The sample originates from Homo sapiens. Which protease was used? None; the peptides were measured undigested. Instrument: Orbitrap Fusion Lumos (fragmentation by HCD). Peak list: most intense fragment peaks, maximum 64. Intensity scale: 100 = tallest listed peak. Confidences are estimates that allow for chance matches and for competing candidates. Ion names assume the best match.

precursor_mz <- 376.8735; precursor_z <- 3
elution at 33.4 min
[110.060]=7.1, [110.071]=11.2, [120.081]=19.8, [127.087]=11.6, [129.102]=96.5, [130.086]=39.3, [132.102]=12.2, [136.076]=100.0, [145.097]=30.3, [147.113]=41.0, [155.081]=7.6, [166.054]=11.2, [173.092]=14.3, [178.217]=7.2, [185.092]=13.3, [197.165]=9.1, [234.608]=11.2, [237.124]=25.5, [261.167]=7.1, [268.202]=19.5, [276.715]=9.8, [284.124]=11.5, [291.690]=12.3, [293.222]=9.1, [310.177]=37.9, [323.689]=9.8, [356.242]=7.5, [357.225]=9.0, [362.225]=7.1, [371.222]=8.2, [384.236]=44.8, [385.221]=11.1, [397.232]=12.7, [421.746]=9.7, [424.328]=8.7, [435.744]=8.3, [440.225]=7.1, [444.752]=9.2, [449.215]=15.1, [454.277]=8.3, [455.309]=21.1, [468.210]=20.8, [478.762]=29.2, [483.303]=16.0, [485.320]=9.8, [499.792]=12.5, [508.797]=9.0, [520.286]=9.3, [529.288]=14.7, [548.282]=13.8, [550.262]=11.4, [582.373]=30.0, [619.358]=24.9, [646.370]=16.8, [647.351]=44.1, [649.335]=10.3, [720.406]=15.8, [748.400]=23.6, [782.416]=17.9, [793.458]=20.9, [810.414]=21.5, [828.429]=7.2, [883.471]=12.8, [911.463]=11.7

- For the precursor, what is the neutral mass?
  Subtract 1.00728 from the m/z and multiply the result by 3: 1127.599 Da.

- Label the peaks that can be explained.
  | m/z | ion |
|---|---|
| 147.113 | y(1) |
| 310.177 | y(2) |
| 793.458 | y(6) |
| 397.232 | y(6)++ |
| 478.762 | y(7)++ |
| 529.288 | y(8)++ |
| 173.092 | b(2) |
| 129.102 | y(1)-H2O |
| 130.086 | y(1)-NH3 |
| 520.286 | y(8)-H2O++ |
| 155.081 | b(2)-H2O |
| 145.097 | a(2) |
| 385.221 | internal ERV |
| 449.215 | internal YER |
| 548.282 | internal YERV |
| 550.262 | internal TYER |
| 136.076 | immonium Y |

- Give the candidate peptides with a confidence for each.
  ATYERVVYK, confident